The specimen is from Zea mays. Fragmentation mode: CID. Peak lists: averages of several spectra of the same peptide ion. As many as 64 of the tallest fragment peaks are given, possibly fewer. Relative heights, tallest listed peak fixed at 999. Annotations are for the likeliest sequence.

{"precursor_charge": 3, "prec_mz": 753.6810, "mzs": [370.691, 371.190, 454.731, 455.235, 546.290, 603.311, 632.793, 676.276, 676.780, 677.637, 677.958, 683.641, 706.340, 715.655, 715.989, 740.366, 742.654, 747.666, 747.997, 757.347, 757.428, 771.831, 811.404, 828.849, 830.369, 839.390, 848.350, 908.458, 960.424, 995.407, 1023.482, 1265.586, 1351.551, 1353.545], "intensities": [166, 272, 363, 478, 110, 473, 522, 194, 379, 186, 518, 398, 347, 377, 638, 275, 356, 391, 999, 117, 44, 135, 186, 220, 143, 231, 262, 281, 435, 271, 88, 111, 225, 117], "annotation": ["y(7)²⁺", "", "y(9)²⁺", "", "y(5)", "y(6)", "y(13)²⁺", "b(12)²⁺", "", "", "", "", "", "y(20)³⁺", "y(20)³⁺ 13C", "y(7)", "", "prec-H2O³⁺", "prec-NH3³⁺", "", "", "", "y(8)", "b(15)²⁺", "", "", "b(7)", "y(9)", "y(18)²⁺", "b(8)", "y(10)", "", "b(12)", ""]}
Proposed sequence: NPQNEQHFPGSDPAHGSANVR 90%
Calculated mass: 2258.0213 Da
Share of listed intensity explained: 63%
Stretches of unproven order: P2-Q3, N4-H7, P9-S11, S17-R21